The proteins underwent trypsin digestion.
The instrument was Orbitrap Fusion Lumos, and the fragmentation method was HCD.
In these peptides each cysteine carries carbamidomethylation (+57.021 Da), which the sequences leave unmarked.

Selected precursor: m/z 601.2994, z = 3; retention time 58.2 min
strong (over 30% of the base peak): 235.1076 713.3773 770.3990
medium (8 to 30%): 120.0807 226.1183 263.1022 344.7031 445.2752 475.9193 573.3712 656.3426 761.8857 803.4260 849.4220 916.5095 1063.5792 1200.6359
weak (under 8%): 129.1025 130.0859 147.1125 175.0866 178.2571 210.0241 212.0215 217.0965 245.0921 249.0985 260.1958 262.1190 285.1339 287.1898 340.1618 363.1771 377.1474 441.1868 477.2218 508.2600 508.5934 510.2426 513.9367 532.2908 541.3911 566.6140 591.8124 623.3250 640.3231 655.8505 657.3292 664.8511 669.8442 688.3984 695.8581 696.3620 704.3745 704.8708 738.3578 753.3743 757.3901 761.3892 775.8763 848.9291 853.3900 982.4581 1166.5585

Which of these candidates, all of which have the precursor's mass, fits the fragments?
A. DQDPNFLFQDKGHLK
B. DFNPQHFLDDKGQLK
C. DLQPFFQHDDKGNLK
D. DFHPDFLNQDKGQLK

DFNPQHFLDDKGQLK, candidate B. Compare the matched b and y ions: 2 for A, 17 for B, 2 for C and 9 for D.

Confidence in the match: 0.99
Identified fragments:
  120.0807 imm. F
  129.1025 y1-H2O
  130.0859 y1-NH3
  147.1125 y1
  226.1183 int(PQ)
  235.1076 a2
  245.0921 b2-H2O
  260.1958 y2
  262.1190 int(FN)
  263.1022 b2
  285.1339 int(HF)
  287.1898 y5^2+
  340.1618 int(NPQ)
  344.7031 y6^2+
  363.1771 int(PQH)
  377.1474 b3
  445.2752 y4
  475.9193 y12^3+
  477.2218 int(NPQH)
  510.2426 int(PQHF)
  513.9367 y13^3+
  532.2908 y9^2+
  573.3712 y5
  591.8124 y10-H2O^2+
  623.3250 int(PQHFL)
  655.8505 y11-H2O^2+
  656.3426 y11-NH3^2+
  664.8511 y11^2+
  688.3984 y6
  704.3745 y12-H2O^2+
  704.8708 y12-NH3^2+
  713.3773 y12^2+
  738.3578 int(PQHFLD)
  761.3892 y13-H2O^2+
  761.8857 y13-NH3^2+
  770.3990 y13^2+
  803.4260 y7
  916.5095 y8
  1063.5792 y9
  1200.6359 y10